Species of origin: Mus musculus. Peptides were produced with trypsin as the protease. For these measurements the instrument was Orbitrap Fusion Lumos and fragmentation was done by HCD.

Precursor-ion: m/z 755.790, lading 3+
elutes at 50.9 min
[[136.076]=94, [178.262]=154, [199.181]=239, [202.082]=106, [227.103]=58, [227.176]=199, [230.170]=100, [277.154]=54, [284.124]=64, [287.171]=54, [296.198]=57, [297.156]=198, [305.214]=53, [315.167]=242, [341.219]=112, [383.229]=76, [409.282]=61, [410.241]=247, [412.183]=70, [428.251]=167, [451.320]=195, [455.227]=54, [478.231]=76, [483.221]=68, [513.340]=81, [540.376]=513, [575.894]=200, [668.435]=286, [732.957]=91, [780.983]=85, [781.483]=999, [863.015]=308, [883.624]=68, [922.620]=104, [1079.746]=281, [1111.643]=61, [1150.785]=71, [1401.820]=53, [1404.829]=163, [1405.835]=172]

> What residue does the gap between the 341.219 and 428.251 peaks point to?
Spacing 87.032 -> serine (S), residue mass 87.032.

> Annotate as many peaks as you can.
136.076 immonium Y, 199.181 a2, 202.082 internal-NS, 227.103 internal-PE, 227.176 b2, 277.154 internal-LY, 284.124 internal-PEG, 297.156 internal-QAP, 305.214 intact tag, 315.167 internal-INS, 341.219 b3, 410.241 b4-H2O, 412.183 internal-PEGQ, 428.251 b4, 451.320 y1, 478.231 internal-NSLY, 483.221 internal-PEGQA, 540.376 y4²⁺, 575.894 y5²⁺, 668.435 y7²⁺, 732.957 y8²⁺, 781.483 y9²⁺, 863.015 y10²⁺, 883.624 y2, 1079.746 y4, 1150.785 y5

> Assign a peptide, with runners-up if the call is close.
{"LINSLYPEGQAPVK[TMTpro]K[TMTpro]": "99%"}

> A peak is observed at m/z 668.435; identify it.
The signal at m/z 668.435 corresponds to y7²⁺, namely the last 7 residues (GQAPVKK), charge 2+.

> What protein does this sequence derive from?
Transgelin-2 (Tagln2, Q9WVA4), residues 65 to 79.

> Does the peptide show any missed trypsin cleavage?
The number of missed sites is 1: after K14.

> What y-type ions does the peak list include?
y1, y2, y4, y5, y7, y8, y9 and y10.